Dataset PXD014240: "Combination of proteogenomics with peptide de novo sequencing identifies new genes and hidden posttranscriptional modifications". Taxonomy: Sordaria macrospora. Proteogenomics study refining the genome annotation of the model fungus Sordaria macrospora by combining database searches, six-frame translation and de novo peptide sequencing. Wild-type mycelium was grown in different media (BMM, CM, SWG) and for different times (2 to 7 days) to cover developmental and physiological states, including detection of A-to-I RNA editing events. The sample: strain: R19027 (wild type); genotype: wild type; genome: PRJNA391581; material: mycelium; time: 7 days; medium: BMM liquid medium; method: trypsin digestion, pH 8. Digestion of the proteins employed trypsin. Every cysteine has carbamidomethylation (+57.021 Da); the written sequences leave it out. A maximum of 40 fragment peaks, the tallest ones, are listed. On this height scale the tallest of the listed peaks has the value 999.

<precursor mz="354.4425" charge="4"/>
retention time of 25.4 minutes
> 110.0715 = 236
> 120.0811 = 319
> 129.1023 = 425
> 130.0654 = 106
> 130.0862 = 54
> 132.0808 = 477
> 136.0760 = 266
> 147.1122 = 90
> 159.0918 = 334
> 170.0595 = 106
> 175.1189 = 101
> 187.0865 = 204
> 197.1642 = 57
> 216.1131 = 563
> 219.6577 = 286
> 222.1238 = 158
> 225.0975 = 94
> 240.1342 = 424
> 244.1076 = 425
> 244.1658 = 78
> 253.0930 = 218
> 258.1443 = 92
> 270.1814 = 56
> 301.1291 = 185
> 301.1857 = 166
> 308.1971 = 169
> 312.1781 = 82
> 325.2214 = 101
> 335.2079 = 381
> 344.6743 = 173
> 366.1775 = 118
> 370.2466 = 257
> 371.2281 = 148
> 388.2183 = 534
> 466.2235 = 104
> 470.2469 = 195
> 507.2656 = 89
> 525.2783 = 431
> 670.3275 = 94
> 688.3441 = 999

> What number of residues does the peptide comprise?
Peptide length = 12 residues.

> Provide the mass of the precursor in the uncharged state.
Neutral mass: 1413.741 Da; formula: (m/z − 1.00728) × 4.

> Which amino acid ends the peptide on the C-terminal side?
Lysine, i.e. K.

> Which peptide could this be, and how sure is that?
EKLIGWYHSGPK
ID confidence: 0.99
Alternatives: none

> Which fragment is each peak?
[(110.07, "H immonium"), (129.10, "y1-H2O"), (130.09, "y1-NH3"), (136.08, "Y immonium"), (147.11, "y1"), (159.09, "W immonium"), (216.11, "GW-CO internal"), (225.10, "HS internal"), (240.13, "b2-H2O"), (244.11, "GW internal"), (244.17, "y2"), (258.14, "b2"), (301.13, "YH internal"), (301.19, "y3"), (344.67, "y6²⁺"), (371.23, "b3"), (388.22, "y4"), (466.22, "y8²⁺"), (507.27, "y5-H2O"), (525.28, "y5"), (670.33, "y6-H2O"), (688.34, "y6")]

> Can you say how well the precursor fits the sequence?
theoretical_mz=354.4424; error=+0.3 ppm.

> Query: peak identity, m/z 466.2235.
The signal at m/z 466.2235 corresponds to y8²⁺, namely the last 8 residues (GWYHSGPK), charge 2+.

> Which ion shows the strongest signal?
The ion y6 accounts for m/z 688.3441: the last 6 residues (YHSGPK), charge 1+.